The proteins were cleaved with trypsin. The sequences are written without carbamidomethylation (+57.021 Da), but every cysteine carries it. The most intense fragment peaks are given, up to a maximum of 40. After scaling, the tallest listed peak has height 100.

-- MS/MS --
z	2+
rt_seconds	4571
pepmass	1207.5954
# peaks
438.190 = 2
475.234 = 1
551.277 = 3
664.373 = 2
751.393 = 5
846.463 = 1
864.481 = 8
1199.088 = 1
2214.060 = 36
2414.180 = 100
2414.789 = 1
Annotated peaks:
475.23	y4
2214.06	y20
751.39	b8
864.48	b9
846.46	b9-18
1199.09	prec-17(2+)
2414.18	prec
ID: SLPPAGDILPNETPCYITGWGR
Estimated confidence: low
Next best: nothing close